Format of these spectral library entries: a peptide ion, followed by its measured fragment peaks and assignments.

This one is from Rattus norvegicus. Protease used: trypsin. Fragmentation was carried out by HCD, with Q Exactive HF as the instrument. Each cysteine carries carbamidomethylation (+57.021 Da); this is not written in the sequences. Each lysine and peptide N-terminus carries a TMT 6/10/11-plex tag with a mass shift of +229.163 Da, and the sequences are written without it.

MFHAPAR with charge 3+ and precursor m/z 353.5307
<pre>
110.072 100% "imm(H)"
112.087 3% "imm(R-NH3)"
120.081 10% "imm(F)"
136.076 5%
141.103 4% "internal-AP-CO"
158.093 4% "y1-NH3"
169.097 5% "internal-AP"
172.107 5% "y3 2+"
175.119 30% "y1"
185.093 4%
217.722 8%
230.171 14% "tag ion"
234.150 3%
240.099 3%
246.156 4% "y2"
248.181 8%
273.214 3%
285.010 30%
288.203 4%
293.708 7%
305.196 3%
309.176 16%
323.173 7% "b3 2+"
326.182 5% "y3-NH3"
331.219 3%
343.210 35% "y3"
358.229 4%
361.211 18% "b1"
376.276 16%
402.218 10%
414.247 21% "y4"
446.258 3%
456.295 3%
464.274 4%
472.326 3%
480.285 8% "a2"
487.312 8%
490.366 3%
508.280 45% "b2"
645.339 4% "b3"
</pre>
Probability: 99%

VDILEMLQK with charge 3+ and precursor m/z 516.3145
<pre>
102.055 20% "imm(E)"
104.053 45% "imm(M)"
110.072 8%
120.081 60%
133.086 13%
136.076 8%
148.061 6%
163.112 8%
175.119 9%
217.137 10%
217.358 24%
217.385 18%
230.078 6%
230.171 30% "tag ion"
248.181 7%
290.128 19%
304.308 10%
329.239 11% "b1"
376.276 98% "y1"
444.267 26% "b2"
445.264 5%
486.322 9% "y2-H2O"
487.307 27% "y2-NH3"
489.368 8%
504.335 92% "y2"
546.383 20%
556.365 19%
557.352 49% "b3"
617.420 33% "y3"
627.405 29%
661.409 8%
670.437 39% "b4"
671.431 9%
748.457 10% "y4"
770.498 6%
771.490 7%
775.458 5%
799.479 100% "b5"
930.521 27% "b6"
1469.841 6%
</pre>
Probability: 99%